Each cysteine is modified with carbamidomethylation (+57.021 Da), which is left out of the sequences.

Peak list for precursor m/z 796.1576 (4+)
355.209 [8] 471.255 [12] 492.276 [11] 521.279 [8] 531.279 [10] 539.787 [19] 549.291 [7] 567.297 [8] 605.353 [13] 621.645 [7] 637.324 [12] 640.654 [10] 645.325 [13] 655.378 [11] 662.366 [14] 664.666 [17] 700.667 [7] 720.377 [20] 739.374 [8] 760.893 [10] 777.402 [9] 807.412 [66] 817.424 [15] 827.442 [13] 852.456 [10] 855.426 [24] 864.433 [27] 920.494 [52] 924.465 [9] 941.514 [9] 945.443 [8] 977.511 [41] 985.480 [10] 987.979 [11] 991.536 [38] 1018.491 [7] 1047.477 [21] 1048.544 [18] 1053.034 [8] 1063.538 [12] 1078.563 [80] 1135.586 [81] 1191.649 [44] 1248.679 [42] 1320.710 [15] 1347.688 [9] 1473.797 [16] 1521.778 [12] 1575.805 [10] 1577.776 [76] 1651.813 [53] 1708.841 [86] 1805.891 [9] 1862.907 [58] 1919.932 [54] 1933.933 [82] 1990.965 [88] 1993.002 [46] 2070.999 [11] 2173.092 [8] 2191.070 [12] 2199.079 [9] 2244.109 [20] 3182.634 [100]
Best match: no reliable match
Precursor neutral mass: 3180.601 Da

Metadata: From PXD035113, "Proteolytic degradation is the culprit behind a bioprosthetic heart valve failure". Organism: Homo sapiens. The protein sample was treated with trypsin for digestion. Instrument of acquisition: maXis.